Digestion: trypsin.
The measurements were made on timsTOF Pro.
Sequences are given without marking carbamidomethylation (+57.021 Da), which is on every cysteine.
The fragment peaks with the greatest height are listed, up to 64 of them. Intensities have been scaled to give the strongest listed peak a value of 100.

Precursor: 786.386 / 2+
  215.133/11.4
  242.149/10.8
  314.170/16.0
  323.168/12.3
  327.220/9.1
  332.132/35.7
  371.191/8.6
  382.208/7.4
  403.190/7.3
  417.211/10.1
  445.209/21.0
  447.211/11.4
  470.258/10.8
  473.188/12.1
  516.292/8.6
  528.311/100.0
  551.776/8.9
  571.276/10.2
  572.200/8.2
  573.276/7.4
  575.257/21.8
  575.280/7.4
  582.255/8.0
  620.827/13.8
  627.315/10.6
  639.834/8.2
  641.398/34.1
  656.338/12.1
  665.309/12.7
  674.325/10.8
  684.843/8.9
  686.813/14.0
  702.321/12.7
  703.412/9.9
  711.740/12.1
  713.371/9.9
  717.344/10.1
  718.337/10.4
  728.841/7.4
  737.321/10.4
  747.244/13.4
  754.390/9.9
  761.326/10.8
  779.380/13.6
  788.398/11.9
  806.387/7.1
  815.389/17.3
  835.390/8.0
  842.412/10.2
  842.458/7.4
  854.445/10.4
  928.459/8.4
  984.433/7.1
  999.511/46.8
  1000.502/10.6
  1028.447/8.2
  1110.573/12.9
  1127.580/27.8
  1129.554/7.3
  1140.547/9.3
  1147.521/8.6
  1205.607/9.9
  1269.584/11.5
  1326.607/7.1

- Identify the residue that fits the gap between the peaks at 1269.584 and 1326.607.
  A difference of 57.023 is observed; it matches glycine (G), residue mass 57.021.

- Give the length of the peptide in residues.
  Residue count: 14.

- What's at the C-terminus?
  Residue: lysine (K).

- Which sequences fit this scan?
  MAELQENDLPQGVK [90%]

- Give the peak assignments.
  int AEL (314.170), b(3) (332.132), int PQGV (382.208), b(4) (445.209), y(5) (528.311), b(5) (573.276), y(11)^2 (620.827), y(6) (641.398), a(6) (674.325), b(6) (702.321), y(9) (999.511), y(10) (1127.580), b(11) (1269.584), b(12) (1326.607)

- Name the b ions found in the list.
  b3, b4, b5, b6, b11 and b12.

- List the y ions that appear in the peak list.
  y5, y6, y9, y10 and y11.

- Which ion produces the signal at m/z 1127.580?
  The m/z 1127.580 peak is y(10), meaning the last 10 residues (QENDLPQGVK), charge 1+.

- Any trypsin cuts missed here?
  No, none.